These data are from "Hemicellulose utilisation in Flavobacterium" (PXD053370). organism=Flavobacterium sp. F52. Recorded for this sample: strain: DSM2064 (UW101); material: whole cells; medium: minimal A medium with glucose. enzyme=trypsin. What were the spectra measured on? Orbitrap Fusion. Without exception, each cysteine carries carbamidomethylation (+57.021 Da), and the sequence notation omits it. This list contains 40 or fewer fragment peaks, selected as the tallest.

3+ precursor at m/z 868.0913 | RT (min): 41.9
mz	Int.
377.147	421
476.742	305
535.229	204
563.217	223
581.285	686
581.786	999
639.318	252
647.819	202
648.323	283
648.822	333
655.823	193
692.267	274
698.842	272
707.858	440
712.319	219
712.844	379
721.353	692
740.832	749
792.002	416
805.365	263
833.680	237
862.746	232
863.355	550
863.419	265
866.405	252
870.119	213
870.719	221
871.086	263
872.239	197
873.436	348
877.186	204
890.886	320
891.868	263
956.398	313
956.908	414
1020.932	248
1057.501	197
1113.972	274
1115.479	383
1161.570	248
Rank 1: KPINEAGQNLNDFPWNDVFEVR (confidence 0.60); or none of these (confidence 0.40)
Neutral mass: 2601.252 Da
Fragment ions: 1161.570 y9, 581.285 y9^2, 476.742 b9^2, 647.819 b12^2, 721.353 b13^2, 712.844 b13-NH3^2, 648.323 b12^2+i, 648.822 b12^2+2i